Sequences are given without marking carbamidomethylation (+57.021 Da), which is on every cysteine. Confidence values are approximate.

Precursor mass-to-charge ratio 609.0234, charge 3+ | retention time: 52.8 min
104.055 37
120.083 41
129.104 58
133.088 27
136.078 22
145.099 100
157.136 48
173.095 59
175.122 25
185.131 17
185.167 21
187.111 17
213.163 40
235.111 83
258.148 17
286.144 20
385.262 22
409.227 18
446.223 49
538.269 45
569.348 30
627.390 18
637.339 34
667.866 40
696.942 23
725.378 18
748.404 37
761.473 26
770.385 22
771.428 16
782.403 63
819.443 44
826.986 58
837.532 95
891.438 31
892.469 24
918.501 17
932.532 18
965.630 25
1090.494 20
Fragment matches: 175.122 (y1), 385.262 (y3), 627.390 (y5), 837.532 (y7), 965.630 (y8), 696.942 (y12^2), 826.986 (y14^2), 173.095 (b2), 145.099 (a2), 104.055 (immonium M)
Top hit: TAMENLSIKPIIEPIR
Confidence: 90%
PTMs: none
Theoretical neutral mass: 1824.0179 Da
Cleavages seen: 7 of 15
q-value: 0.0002
Protein's organism: Carnobacterium divergens
Stretches of unproven order: T1-A2, M3-E4, N5-I8, P10-I11, I12-E13, P14-I15
Probably mixed in: DFNDLRVDDVVEAYR, 3+, precursor 609.30. Ions: 409.227 (y3), 538.269 (y4), 637.339 (y5), 1090.494 (b9)

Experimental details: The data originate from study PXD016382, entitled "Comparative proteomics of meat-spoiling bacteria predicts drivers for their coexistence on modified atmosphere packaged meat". Conditions of this sample: material: bacterial cells; medium: meat simulation medium; time: exponential growth phase. The protease here was trypsin. Fragment spectra were generated by HCD and measured on Q Exactive HF-X.